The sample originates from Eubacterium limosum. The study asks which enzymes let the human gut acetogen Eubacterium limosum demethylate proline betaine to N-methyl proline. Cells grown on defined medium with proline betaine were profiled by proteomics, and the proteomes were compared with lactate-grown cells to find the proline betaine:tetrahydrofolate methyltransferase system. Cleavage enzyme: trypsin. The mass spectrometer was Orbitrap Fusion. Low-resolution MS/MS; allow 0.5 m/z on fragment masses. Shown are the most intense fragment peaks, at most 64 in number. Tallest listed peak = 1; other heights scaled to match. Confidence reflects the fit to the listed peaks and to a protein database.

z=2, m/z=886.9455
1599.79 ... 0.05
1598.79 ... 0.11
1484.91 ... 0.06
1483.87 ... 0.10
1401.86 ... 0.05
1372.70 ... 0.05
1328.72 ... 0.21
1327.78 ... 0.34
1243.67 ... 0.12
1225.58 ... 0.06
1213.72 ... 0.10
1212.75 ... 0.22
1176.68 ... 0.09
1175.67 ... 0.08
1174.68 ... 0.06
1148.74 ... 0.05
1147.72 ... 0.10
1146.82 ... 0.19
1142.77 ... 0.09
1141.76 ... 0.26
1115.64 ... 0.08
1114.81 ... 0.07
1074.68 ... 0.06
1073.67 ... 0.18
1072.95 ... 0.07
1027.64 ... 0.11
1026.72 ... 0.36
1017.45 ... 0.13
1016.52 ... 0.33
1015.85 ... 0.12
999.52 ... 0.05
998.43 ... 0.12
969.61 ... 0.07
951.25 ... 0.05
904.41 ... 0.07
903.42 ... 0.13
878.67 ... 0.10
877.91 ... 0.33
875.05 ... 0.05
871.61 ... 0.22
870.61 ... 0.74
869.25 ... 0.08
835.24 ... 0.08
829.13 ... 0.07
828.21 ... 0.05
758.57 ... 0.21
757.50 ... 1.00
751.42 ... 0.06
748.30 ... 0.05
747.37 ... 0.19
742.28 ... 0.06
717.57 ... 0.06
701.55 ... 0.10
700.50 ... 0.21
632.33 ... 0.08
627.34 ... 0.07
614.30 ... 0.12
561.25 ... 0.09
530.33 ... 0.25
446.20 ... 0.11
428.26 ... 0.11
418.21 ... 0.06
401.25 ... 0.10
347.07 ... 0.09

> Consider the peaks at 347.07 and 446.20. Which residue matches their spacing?
Difference 99.13, in line with valine (V) (residue mass 99.07).

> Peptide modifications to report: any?
Yes, as follows: carbamidomethylation on C1.

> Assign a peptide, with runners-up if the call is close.
1. C[Carbamidomethyl]EGVDADGVIGGIELLR - 99%

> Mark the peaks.
| m/z | ion |
|---|---|
| 347.07 | b3+ |
| 401.25 | y3+ |
| 418.21 | a4+ |
| 428.26 | b4-H2O+ |
| 446.20 | b4+ |
| 530.33 | y4+ |
| 561.25 | b5+ |
| 614.30 | b6-H2O+ |
| 632.33 | b6+ |
| 700.50 | y6+ |
| 701.55 | y6+ isotope |
| 747.37 | b7+ |
| 748.30 | b7+ isotope |
| 757.50 | y7+ |
| 758.57 | y7+ isotope |
| 870.61 | y8+ |
| 871.61 | y8+ isotope |
| 877.91 | precursor-H2O++ |
| 903.42 | b9+ |
| 904.41 | b9+ isotope |
| 969.61 | y9+ |
| 998.43 | b10-H2O+ |
| 1016.52 | b10+ |
| 1017.45 | b10+ isotope |
| 1026.72 | y10+ |
| 1027.64 | y10+ isotope |
| 1141.76 | y11+ |
| 1142.77 | y11+ isotope |
| 1212.75 | y12+ |
| 1213.72 | y12+ isotope |
| 1225.58 | b13-H2O+ |
| 1243.67 | b13+ |
| 1327.78 | y13+ |
| 1328.72 | y13+ isotope |
| 1372.70 | b14+ |
| 1483.87 | y15+ |
| 1484.91 | y15+ isotope |
| 1598.79 | b16+ |
| 1599.79 | b16+ isotope |

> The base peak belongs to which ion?
The ion at m/z 757.50 is y7+, corresponding to the last 7 residues (GGIELLR), charge 1+.

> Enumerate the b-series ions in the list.
b3, b4, b5, b6, b7, b9, b10, b13, b14 and b16.

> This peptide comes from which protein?
NAD(P)-binding protein (PTZ04_05920, A0ABT5UP82), residues 295 to 311; the same sequence is also encoded elsewhere (other genes: 2).

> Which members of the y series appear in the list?
y3, y4, y6, y7, y8, y9, y10, y11, y12, y13 and y15.